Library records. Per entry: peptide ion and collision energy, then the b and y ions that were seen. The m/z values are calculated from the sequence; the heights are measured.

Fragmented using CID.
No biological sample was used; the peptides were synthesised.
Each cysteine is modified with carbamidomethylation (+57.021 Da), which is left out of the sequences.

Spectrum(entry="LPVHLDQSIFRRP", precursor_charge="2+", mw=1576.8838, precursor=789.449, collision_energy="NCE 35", peaks={675.382: (1.00, "b6"), 903.516: (0.86, "y7"), 731.917: (0.71, "b12^2"), 634.847: (0.27, "y10^2"), 684.381: (0.27, "y11^2"), 732.907: (0.21, "y12^2"), 447.271: (0.09, "b4"), 560.355: (0.09, "b5"), 452.262: (0.06, "y7^2"), 1018.543: (0.05, "y8"), 1306.727: (0.05, "b11"), 272.172: (0.03, "y2"), 688.425: (0.03, "y5"), 775.457: (0.03, "y6"), 1131.627: (0.03, "y9"), 1150.625: (0.03, "b10"), 1268.686: (0.03, "y10"), 653.867: (0.01, "b11^2"), 803.441: (0.01, "b7"), 890.473: (0.01, "b8"), 1003.557: (0.01, "b9")})

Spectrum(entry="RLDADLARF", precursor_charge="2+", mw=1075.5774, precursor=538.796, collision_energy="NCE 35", peaks={506.309: (1.00, "y4"), 571.283: (0.96, "b5"), 385.219: (0.51, "b3"), 692.373: (0.45, "y6"), 456.257: (0.42, "b4"), 755.405: (0.13, "b7"), 684.367: (0.11, "b6"), 807.400: (0.08, "y7"), 920.484: (0.07, "y8"), 911.506: (0.05, "b8"), 270.192: (0.04, "b2"), 166.086: (0.03, "y1"), 322.187: (0.02, "y2"), 342.687: (0.02, "b6^2"), 460.745: (0.02, "y8^2"), 621.336: (0.02, "y5"), 393.224: (0.01, "y3")})

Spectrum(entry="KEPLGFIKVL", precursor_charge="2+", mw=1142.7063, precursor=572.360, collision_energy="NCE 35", peaks={506.813: (1.00, "b9^2"), 886.576: (0.61, "y8"), 913.551: (0.32, "b8"), 785.456: (0.22, "b7"), 1015.619: (0.13, "y9"), 443.792: (0.08, "y8^2"), 231.170: (0.07, "y2"), 359.265: (0.07, "y3"), 676.439: (0.07, "y6"), 672.372: (0.06, "b6"), 258.145: (0.05, "b2"), 468.282: (0.05, "b4"), 472.349: (0.04, "y4"), 457.279: (0.03, "b8^2"), 508.313: (0.02, "y9^2"), 619.418: (0.02, "y5"), 525.303: (0.01, "b5"), 789.523: (0.01, "y7")})

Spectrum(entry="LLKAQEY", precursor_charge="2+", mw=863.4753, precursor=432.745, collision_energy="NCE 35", peaks={638.314: (1.00, "y5"), 683.409: (0.41, "b6"), 227.175: (0.30, "b2"), 182.081: (0.24, "y1"), 554.366: (0.15, "b5"), 751.398: (0.11, "y6"), 342.208: (0.09, "b6^2"), 426.307: (0.08, "b4"), 311.124: (0.06, "y2"), 319.661: (0.06, "y5^2"), 510.219: (0.06, "y4"), 355.270: (0.03, "b3")})

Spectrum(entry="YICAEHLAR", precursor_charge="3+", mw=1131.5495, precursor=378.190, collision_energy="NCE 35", peaks={428.708: (1.00, "y7^2"), 485.250: (0.12, "y8^2"), 277.155: (0.11, "b2"), 348.693: (0.06, "y6^2"), 359.240: (0.02, "y3"), 496.299: (0.02, "y4"), 625.342: (0.02, "y5"), 246.156: (0.01, "y2"), 437.185: (0.01, "b3")})